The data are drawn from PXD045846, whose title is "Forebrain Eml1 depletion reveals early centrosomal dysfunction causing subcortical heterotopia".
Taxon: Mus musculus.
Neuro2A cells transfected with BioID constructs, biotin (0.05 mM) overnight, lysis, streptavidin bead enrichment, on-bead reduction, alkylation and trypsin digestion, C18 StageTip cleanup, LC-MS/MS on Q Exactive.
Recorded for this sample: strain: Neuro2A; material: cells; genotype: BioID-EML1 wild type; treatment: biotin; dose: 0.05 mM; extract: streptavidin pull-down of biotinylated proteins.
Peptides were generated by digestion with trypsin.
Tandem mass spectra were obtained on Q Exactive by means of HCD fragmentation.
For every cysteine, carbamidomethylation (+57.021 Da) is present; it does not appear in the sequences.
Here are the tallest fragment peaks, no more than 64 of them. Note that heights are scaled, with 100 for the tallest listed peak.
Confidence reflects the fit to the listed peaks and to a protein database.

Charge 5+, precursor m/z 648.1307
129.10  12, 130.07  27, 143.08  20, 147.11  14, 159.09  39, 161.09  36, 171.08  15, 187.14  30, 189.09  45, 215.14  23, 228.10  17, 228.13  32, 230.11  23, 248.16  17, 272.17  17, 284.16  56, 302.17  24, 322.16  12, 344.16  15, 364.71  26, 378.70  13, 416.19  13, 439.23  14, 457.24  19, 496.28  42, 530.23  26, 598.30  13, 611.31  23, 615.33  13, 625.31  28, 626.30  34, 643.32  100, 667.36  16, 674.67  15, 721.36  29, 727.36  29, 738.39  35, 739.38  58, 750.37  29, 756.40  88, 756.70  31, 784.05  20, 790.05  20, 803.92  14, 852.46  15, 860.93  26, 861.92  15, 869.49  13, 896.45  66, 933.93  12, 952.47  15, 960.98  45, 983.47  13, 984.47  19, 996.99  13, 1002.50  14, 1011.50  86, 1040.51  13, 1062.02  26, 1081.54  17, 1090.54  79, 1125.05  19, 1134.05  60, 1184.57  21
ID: INTQWLLTSGTTEANAW[Oxidation]KSTLVGHDTFTK (confidence 70%)
Neutral mass: 3235.617 Da
Peak identities: [(147.11, "y1"), (248.16, "y2"), (496.28, "y4"), (611.31, "y5"), (667.36, "y12++"), (803.92, "y14++"), (860.93, "y15++"), (896.45, "y16++"), (960.98, "y17++"), (1011.50, "y18++"), (674.67, "y18+++"), (1062.02, "y19++"), (1090.54, "y20++"), (727.36, "y20+++"), (1134.05, "y21++"), (1184.57, "y22++"), (790.05, "y22+++"), (228.13, "b2"), (457.24, "b4"), (643.32, "b5"), (756.40, "b6"), (869.49, "b7"), (129.10, "y1-H2O"), (1002.50, "y18-H2O++"), (1081.54, "y20-H2O++"), (1125.05, "y21-H2O++"), (439.23, "b4-H2O"), (625.31, "b5-H2O"), (626.30, "b5-NH3"), (738.39, "b6-H2O"), (739.38, "b6-NH3"), (852.46, "b7-NH3"), (615.33, "a5"), (161.09, "TS-CO internal"), (171.08, "TS-H2O internal"), (187.14, "LT-CO internal"), (189.09, "TS internal"), (215.14, "LT internal"), (230.11, "TQ internal"), (284.16, "LTS-H2O internal"), (302.17, "LTS internal"), (344.16, "NTQ internal"), (416.19, "TQW internal"), (530.23, "NTQW internal"), (159.09, "imm. W")]